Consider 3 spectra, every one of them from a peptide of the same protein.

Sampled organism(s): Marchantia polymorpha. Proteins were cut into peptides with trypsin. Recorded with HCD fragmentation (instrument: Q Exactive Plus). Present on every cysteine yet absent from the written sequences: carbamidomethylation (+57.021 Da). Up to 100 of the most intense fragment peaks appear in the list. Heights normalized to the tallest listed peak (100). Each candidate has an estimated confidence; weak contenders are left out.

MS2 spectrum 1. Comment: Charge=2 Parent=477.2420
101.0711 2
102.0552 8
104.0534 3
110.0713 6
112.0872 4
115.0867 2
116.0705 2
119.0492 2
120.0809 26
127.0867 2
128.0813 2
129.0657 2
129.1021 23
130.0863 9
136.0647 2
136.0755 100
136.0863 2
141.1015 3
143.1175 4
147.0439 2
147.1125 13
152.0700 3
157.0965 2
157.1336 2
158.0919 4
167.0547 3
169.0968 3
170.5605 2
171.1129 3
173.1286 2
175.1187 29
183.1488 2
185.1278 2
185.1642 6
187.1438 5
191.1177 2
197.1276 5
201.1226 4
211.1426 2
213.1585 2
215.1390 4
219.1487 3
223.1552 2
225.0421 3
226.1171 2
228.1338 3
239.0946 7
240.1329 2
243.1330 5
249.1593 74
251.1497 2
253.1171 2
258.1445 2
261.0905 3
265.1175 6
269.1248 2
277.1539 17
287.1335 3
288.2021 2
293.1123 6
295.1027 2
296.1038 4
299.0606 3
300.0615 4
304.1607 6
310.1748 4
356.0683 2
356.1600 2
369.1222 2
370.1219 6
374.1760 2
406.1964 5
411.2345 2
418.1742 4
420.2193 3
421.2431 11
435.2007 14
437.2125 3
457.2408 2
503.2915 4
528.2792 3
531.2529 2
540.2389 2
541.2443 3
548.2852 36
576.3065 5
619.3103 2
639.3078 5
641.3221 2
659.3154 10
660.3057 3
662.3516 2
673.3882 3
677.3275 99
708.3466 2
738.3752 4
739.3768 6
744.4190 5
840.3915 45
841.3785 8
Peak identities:
| m/z | ion |
|---|---|
| 175.1187 | y1 +R |
| 304.1607 | y2 +E |
| 435.2007 | y3 +M |
| 548.2852 | y4 +L |
| 677.3275 | y5 +E |
| 840.3915 | y6 +Y |
| 277.1539 | b2 +LY |
| 406.1964 | b3 +E |
| 158.0919 | y1-NH3 |
| 287.1335 | y2-NH3 |
| 418.1742 | y3-NH3 |
| 531.2529 | y4-NH3 |
| 659.3154 | y5-H2O |
| 660.3057 | y5-NH3 |
| 249.1593 | a2 |
| 215.1390 | int(EL-CO) |
| 243.1330 | int(EL) |
| 261.0905 | int(ME) |
| 265.1175 | int(YE-CO) |
| 293.1123 | int(YE) |
| 356.1600 | int(ELM-H2O) |
| 374.1760 | int(ELM) |
| 102.0552 | Imm-E |
| 104.0534 | Imm-M |
| 112.0872 | Imm-R-NH3 |
| 136.0755 | Imm-Y |
Candidate: LYELMER
ID confidence: firm, 99%

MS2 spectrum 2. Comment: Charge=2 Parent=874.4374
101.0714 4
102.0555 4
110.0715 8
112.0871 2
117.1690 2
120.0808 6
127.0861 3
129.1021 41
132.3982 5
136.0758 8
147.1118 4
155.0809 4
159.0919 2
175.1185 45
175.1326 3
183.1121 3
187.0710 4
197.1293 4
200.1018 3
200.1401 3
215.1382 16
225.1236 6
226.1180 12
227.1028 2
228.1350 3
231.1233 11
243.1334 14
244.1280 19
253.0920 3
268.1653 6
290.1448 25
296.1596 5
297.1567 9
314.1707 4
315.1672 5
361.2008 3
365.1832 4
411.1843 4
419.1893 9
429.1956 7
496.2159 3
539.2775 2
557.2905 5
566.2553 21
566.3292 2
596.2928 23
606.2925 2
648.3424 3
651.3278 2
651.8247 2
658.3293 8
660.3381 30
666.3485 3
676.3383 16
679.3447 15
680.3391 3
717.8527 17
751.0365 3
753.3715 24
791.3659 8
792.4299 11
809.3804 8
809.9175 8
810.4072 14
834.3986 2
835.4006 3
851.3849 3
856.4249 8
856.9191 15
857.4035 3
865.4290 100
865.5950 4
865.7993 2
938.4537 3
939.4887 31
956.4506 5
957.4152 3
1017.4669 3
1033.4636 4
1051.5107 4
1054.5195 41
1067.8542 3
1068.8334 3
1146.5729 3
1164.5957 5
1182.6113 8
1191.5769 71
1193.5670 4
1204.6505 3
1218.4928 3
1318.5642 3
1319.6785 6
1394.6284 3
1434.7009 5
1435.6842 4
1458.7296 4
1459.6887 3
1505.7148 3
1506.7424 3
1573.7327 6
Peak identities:
| m/z | ion |
|---|---|
| 175.1185 | y1 +R |
| 290.1448 | y2 +D |
| 419.1893 | y3 +E |
| 566.2553 | y4 +F |
| 679.3447 | y5 +I |
| 792.4299 | y6 +L |
| 939.4887 | y7 +F |
| 1054.5195 | y8 +D |
| 1191.5769 | y9 +H |
| 596.2928 | y9(2+) |
| 1319.6785 | y10 +K |
| 660.3381 | y10(2+) |
| 1434.7009 | y11 +D |
| 717.8527 | y11(2+) |
| 1505.7148 | y12 +A |
| 753.3715 | y12(2+) |
| 809.9175 | y13(2+) +L |
| 243.1334 | b2 +EL |
| 314.1707 | b3 +A |
| 429.1956 | b4 +D |
| 557.2905 | b5 +K |
| 809.3804 | b7 +HD |
| 956.4506 | b8 +F |
| 1182.6113 | b10 +LI |
| 1458.7296 | b12 +FE |
| 1573.7327 | b13 +D |
| 651.3278 | y10-H2O(2+) |
| 651.8247 | y10-NH3(2+) |
| 225.1236 | b2-H2O |
| 296.1596 | b3-H2O |
| 411.1843 | b4-H2O |
| 539.2775 | b5-H2O |
| 676.3383 | b6-H2O |
| 791.3659 | b7-H2O |
| 1051.5107 | b9-H2O |
| 1164.5957 | b10-H2O |
| 102.0555 | a1 |
| 215.1382 | a2 |
| 865.4290 | parent-H2O(2+) |
| 187.0710 | int(AD) |
| 244.1280 | int(DK) |
| 253.0920 | int(HD) |
| 315.1672 | int(ADK) |
| 496.2159 | int(DKHD) |
| 110.0715 | Imm-H |
| 112.0871 | Imm-R-NH3 |
| 120.0808 | Imm-F |
Candidate: ELADKHDFLIFEDR
ID confidence: firm, 99%

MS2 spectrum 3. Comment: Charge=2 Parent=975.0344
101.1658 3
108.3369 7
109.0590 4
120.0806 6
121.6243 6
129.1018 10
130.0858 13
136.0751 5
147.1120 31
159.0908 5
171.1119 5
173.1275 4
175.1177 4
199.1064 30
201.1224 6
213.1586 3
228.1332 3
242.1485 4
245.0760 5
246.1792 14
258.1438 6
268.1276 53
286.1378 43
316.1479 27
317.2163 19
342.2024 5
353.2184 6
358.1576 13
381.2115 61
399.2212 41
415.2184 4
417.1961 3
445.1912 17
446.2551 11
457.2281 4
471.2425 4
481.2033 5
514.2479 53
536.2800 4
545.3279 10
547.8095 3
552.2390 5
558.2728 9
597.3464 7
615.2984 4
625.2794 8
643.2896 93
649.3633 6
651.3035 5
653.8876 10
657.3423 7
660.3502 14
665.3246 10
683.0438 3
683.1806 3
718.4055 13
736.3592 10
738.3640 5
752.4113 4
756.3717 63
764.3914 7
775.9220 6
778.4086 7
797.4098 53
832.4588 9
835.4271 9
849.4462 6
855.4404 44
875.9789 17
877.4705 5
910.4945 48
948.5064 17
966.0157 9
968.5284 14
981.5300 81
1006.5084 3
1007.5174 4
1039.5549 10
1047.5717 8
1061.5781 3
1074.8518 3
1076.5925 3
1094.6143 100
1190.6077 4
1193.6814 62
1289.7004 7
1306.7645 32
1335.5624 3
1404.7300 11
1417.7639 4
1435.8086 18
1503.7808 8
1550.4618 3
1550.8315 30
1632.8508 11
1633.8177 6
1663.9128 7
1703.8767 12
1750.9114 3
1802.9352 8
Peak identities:
| m/z | ion |
|---|---|
| 147.1120 | y1 +K |
| 246.1792 | y2 +V |
| 317.2163 | y3 +A |
| 446.2551 | y4 +E |
| 545.3279 | y5 +V |
| 660.3502 | y6 +D |
| 797.4098 | y7 +H |
| 910.4945 | y8 +L |
| 981.5300 | y9 +A |
| 1094.6143 | y10 +L |
| 547.8095 | y10(2+) |
| 1193.6814 | y11 +V |
| 597.3464 | y11(2+) |
| 1306.7645 | y12 +L |
| 653.8876 | y12(2+) |
| 1435.8086 | y13 +E |
| 718.4055 | y13(2+) |
| 1550.8315 | y14 +D |
| 775.9220 | y14(2+) |
| 1663.9128 | y15 +L |
| 832.4588 | y15(2+) |
| 875.9789 | y16(2+) +S |
| 199.1064 | b2 +(ac)-GV |
| 286.1378 | b3 +S |
| 399.2212 | b4 +L |
| 514.2479 | b5 +D |
| 643.2896 | b6 +E |
| 756.3717 | b7 +L |
| 855.4404 | b8 +V |
| 968.5284 | b9 +L |
| 1039.5549 | b10 +A |
| 1289.7004 | b12 +LH |
| 1404.7300 | b13 +D |
| 1503.7808 | b14 +V |
| 1632.8508 | b15 +E |
| 1703.8767 | b16 +A |
| 1802.9352 | b17 +V |
| 129.1018 | y1-H2O |
| 130.0858 | y1-NH3 |
| 1076.5925 | y10-H2O |
| 268.1276 | b3-H2O |
| 381.2115 | b4-H2O |
| 625.2794 | b6-H2O |
| 738.3640 | b7-H2O |
| 171.1119 | a2 |
| 258.1438 | a3 |
| 615.2984 | a6 |
| 966.0157 | parent-H2O(2+) |
| 173.1275 | int(SL-CO) |
| 201.1224 | int(SL) |
| 213.1586 | int(LV) |
| 245.0760 | int(DE) |
| 316.1479 | int(SLD) |
| 342.2024 | int(ELV) |
| 358.1576 | int(LDE) |
| 415.2184 | int(VSLD) |
| 445.1912 | int(SLDE) |
| 457.2281 | int(DELV) |
| 471.2425 | int(LDEL) |
| 481.2033 | int(HDVE) |
Candidate: (ac)-GVSLDELVLALHDVEAVK
ID confidence: firm, 99%

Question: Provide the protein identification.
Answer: Uridine 5'-monophosphate synthase (AXG93_977s1020, A0A176WBH2).

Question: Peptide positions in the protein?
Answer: GVSLDELVLALHDVEAVK (2-19), LYELMER (236-242), ELADKHDFLIFEDR (293-306).

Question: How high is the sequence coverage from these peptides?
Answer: 39 out of 478 residues (8%).